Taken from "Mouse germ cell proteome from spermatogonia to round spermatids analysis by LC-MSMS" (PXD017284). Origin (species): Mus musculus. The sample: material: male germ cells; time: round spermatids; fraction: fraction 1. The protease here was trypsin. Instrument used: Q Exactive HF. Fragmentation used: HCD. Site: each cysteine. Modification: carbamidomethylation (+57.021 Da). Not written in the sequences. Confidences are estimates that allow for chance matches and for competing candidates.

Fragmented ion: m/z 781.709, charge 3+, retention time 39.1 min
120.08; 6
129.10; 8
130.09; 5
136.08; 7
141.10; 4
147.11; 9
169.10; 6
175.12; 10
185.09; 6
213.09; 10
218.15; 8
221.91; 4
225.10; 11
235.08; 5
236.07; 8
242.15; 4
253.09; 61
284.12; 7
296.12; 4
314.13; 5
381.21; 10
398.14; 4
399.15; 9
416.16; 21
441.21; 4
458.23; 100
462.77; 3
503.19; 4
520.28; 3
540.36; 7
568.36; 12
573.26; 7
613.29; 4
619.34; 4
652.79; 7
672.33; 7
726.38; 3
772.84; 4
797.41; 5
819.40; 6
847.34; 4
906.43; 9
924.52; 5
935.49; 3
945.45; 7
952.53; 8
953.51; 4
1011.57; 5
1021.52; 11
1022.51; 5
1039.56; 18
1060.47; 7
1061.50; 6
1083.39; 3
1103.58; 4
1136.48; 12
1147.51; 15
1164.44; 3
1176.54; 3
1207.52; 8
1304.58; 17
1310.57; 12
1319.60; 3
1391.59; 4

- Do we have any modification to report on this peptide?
  None to report.

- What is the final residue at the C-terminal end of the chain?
  R, arginine.

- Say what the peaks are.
  m/z 175.12: y1 +R
m/z 458.23: y4 +PGE
m/z 573.26: y5 +D
m/z 672.33: y6 +V
m/z 819.40: y7 +F
m/z 906.43: y8 +S
m/z 1136.48: y10 +DD
m/z 1207.52: y11 +A
m/z 1304.58: y12 +P
m/z 652.79: y12++
m/z 1391.59: y13 +S
m/z 568.36: b5
m/z 952.53: b9
m/z 1039.56: b10 +S
m/z 520.28: b10++
m/z 441.21: y4-NH3
m/z 935.49: b9-NH3
m/z 1022.51: b10-NH3
m/z 540.36: a5
m/z 924.52: a9
m/z 141.10: int(PA-CO)
m/z 169.10: int(PA)
m/z 185.09: int(PS)
m/z 213.09: int(PD)
m/z 284.12: int(PAD)
m/z 296.12: int(PDT-H2O)
m/z 314.13: int(PDT)
m/z 381.21: int(PSVP)
m/z 399.15: int(PADD)
m/z 120.08: immonium F

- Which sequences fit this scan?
  1) RKPSVPDTASPADDSFVDPGER | 0.99

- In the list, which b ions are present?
  b5, b9 and b10.

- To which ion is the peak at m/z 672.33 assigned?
  Assignment for m/z 672.33: y6, i.e. the last 6 residues (VDPGER), charge 1+.

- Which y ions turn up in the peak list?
  y1, y4, y5, y6, y7, y8, y10, y11, y12 and y13.

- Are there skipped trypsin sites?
  Yes, 1; the enzyme did not cut after R1.